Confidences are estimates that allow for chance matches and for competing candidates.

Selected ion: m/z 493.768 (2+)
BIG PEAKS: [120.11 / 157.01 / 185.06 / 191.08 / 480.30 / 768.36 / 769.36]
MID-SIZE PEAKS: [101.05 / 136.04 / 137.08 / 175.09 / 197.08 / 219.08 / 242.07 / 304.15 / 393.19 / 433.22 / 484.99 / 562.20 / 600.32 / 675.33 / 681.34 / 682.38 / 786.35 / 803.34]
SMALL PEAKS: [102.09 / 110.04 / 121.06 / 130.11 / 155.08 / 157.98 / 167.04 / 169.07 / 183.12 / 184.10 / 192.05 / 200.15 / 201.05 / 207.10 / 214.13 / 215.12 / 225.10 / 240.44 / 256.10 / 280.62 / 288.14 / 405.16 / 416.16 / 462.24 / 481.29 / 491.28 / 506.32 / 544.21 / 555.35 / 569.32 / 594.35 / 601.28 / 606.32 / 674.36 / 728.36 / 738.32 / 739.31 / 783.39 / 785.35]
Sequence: AFSSNPVVR(+10.01), near certain
Modified residues: a heavy SILAC label on R9
Formula: C37[13C]6H69N9[15N]4O13
Bond coverage: 5 of 8
Residues the ladder does not order: A1-F2, P6-V8
Peak assignments:
immonium F 120.11
y1-H2O 167.04
y1 185.06
a2 191.08
b2 219.08
b3-H2O 288.14
b4 393.19
y4-H2O 462.24
y4 480.30
y4 isotope 481.29
prec-H2O++ 484.99
y5 594.35
a7 675.33
y6 681.34
y6 isotope 682.38
y7 768.36
y7 isotope 769.36
b8-NH3 785.35

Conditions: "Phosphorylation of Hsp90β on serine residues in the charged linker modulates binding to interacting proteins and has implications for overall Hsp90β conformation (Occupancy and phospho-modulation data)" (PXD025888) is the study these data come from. The origin of the sample is Homo sapiens. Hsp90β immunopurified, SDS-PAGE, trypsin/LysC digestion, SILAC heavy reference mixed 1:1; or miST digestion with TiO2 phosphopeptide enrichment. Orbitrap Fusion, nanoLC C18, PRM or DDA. The instrument used was Orbitrap Fusion. Fragment tolerance: 0.5 m/z.